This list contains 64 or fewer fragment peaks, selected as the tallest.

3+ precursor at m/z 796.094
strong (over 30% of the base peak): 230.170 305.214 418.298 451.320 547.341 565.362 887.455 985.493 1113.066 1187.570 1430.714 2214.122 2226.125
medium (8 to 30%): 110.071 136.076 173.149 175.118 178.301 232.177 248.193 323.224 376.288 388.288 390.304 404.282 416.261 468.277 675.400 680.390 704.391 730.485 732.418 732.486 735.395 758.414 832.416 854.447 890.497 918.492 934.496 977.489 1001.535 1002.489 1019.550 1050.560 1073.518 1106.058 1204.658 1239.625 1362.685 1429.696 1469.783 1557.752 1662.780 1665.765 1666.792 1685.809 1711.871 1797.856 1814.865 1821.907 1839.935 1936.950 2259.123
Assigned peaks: Imm-Y = 136.076, intact tag = 305.214, a1 = 390.304, b1 = 418.298, y1 = 451.320, b2 = 547.341, y2 = 565.362, b3 = 675.400, y3 = 680.390, b4 = 732.418, b5 = 918.492, y5-NH3 = 934.496, b6-H2O = 1001.535, b6 = 1019.550, y8 = 1204.658, b8 = 1239.625, y12 = 1711.871, b13 = 1821.907, y13 = 1839.935
Putative IDs:
1) (tmtpro)-IEQGWTYGPVRDDNK(tmtpro)	near certain, 99%
Chemical formula: C94[13C]14H166N24[15N]4O32
Calculated monoisotopic mass: 2385.2574 Da
Intensity explained: 37%
Organism: Mus musculus
Order not fixed by the main ion series: P9-D12

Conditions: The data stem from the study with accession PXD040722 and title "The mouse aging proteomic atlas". This one is from Mus musculus. Sample conditions: strain: C57BL/6J; genotype: wild type; mixed in run: ages 6, 15, 24 and 30 months. Enzymatic digestion was performed using trypsin. Acquisition was done on Orbitrap Fusion Lumos.